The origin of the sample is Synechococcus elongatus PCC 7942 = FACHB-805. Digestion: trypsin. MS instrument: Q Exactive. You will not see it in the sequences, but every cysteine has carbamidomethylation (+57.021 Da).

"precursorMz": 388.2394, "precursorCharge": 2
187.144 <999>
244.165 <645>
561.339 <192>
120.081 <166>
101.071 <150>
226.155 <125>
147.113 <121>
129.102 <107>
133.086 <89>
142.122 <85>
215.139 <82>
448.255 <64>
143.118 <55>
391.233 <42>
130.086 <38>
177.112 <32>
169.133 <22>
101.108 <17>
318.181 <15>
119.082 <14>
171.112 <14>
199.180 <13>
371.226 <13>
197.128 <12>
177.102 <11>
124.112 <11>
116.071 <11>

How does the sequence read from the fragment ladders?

The uncharged mass of the precursor at m/z 388.2394 (2+) is 774.464 Da.

Here is the y series, read from the C-terminus and starting from water plus a proton (19.018):
y1 147.113: +128.095 = K
y2 244.165: +97.052 = P
y3 391.233: +147.068 = F
y4 448.255: +57.022 = G
y5 561.339: +113.084 = L/I
Going from the last y ion to the whole peptide (MH+): 214.13 = tentatively L/I + T, order unknown

Sequence with mass gaps: [214.13 Da]LGFPK. Leu and Ile weigh the same, so both are written L.

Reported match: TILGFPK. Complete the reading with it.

214.13 Da is TI, whose residues add up to 214.132.
Its calculated mass is 774.464 Da, and the precursor gives 774.464.

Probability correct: 99%
Matched peaks:
imm. K 101.108
imm. F 120.081
y_1-H2O 129.102
y_1-NH3 130.086
internal LG-CO 143.118
y_1 147.113
internal LG 171.112
a_2 187.144
b_2-H2O 197.128
b_2 215.139
y_2-H2O 226.155
y_2 244.165
internal LGF 318.181
y_3 391.233
y_4 448.255
y_5 561.339